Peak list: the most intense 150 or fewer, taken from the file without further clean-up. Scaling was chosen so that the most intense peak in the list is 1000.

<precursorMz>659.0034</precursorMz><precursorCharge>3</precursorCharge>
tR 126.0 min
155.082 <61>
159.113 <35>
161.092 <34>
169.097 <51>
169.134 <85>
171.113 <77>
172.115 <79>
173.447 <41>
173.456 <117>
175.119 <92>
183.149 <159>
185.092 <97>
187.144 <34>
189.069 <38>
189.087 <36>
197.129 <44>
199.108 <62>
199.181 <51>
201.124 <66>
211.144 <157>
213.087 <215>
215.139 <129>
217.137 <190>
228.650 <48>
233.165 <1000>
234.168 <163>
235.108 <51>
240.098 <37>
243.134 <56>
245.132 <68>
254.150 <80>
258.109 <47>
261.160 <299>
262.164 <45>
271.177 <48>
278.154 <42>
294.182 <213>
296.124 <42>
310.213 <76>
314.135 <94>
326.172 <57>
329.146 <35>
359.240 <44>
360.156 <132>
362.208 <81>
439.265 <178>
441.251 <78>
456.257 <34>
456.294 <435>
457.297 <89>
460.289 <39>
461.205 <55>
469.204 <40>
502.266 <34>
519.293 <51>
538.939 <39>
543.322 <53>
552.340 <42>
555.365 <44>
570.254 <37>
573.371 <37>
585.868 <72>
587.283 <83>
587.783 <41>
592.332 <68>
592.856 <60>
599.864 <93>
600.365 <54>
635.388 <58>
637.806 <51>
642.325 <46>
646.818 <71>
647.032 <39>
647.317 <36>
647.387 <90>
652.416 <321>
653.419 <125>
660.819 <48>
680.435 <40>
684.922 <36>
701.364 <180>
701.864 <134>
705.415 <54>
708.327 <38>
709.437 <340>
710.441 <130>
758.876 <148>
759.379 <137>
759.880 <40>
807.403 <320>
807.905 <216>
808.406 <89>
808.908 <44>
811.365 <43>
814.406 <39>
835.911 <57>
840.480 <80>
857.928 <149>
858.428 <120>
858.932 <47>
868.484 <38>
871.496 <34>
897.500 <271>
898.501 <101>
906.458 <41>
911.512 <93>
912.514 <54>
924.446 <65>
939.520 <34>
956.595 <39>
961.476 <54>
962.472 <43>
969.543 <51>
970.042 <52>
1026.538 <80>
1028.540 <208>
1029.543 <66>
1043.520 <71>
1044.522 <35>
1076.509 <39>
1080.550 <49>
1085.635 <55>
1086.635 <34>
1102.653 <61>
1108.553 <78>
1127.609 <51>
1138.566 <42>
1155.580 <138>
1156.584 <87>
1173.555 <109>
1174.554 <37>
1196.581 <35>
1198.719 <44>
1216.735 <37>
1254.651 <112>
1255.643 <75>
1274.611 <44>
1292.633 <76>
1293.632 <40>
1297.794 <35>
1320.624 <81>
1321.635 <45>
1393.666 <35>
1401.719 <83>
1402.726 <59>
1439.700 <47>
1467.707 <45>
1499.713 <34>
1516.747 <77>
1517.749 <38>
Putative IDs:
1) FITPDFVEDRISNFFK 99%
Formula: C94H135N21O26
Calculated monoisotopic mass: 1973.9887 Da
Matched intensity: 37%
Bond coverage: 12 of 15
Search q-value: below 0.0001
Taxon: Fusobacterium nucleatum
What each peak is: 233.17 (a2); 234.17 (a2 isotope); 261.16 (b2); 262.16 (b2 isotope); 278.15 (y4 2+); 294.18 (y2); 296.12 (int. TPD-H2O); 314.14 (int. TPD); 360.16 (int. PDF); 362.21 (b3); 441.25 (y3); 456.26 (y7 2+); 461.21 (int. TPDF); 642.33 (y5); 701.36 (y11 2+); 701.86 (y11 2+ isotope); 758.88 (y12 2+); 759.38 (y12 2+ isotope); 759.88 (y12 2+ 2nd isotope); 807.40 (y13 2+); 807.91 (y13 2+ isotope); 808.41 (y13 2+ 2nd isotope); 808.91 (y13 2+ 3rd isotope); 857.93 (y14 2+); 858.43 (y14 2+ isotope); 858.93 (y14 2+ 2nd isotope); 911.51 (y7); 912.51 (y7 isotope); 1026.54 (y8); 1155.58 (y9); 1156.58 (y9 isotope); 1254.65 (y10); 1401.72 (y11); 1402.73 (y11 isotope); 1499.71 (y12-NH3); 1516.75 (y12); 1517.75 (y12 isotope)

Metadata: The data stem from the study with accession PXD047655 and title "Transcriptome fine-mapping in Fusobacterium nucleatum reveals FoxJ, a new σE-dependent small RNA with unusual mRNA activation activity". This sample is of Fusobacterium nucleatum subsp. nucleatum ATCC 23726 origin. Experimental condition: strain: ATCC 23726; material: cells; genome: NZ_CP028109.1. The proteins underwent trypsin digestion. Acquisition: HCD on Orbitrap Fusion.